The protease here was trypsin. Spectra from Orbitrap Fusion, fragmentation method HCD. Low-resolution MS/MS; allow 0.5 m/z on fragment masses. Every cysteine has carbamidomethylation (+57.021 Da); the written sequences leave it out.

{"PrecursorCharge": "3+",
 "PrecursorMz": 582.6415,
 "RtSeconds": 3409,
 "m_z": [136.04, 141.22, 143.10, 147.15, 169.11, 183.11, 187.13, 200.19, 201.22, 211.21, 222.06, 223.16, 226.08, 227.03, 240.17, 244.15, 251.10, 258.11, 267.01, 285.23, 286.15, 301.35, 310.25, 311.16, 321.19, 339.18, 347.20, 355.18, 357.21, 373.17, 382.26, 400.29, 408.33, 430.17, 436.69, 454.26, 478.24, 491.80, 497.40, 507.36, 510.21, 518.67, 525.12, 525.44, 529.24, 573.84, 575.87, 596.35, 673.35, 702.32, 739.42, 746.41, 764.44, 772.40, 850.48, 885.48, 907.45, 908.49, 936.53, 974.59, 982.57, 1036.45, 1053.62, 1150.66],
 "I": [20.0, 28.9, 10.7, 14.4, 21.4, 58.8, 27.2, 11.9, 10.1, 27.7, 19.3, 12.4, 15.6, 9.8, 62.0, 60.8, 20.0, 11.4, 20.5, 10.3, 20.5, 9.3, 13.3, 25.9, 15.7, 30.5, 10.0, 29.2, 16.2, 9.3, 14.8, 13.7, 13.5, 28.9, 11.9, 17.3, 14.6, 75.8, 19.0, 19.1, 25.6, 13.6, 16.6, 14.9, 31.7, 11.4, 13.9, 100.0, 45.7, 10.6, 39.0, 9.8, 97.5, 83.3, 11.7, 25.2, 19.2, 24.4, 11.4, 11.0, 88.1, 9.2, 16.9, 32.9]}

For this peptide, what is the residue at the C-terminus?
Lysine, written K.

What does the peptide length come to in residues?
Length: 16 residues.

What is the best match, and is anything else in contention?
[Gln->pyro-Glu]-QKVDAAPAPIVYHEPK
Conf.: almost certain, 99%
Lower-ranked matches: n/a

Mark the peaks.
136.04 = Y immonium; 147.15 = y1; 187.13 = y3^2; 240.17 = b2; 244.15 = y2; 311.16 = a3; 321.19 = b3-H2O; 339.18 = b3; 347.20 = b7^2; 355.18 = y3-H2O; 373.17 = y3; 454.26 = b4; 491.80 = y8^2; 507.36 = b5-H2O; 510.21 = y4; 575.87 = y10^2; 596.35 = b6; 673.35 = y5; 746.41 = b8-H2O; 764.44 = b8; 772.40 = y6; 885.48 = y7; 974.59 = b10; 982.57 = y8; 1053.62 = y9; 1150.66 = y10

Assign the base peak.
You are looking at b6 at m/z 596.35, which corresponds to the first 6 residues (QKVDAA), charge 1+.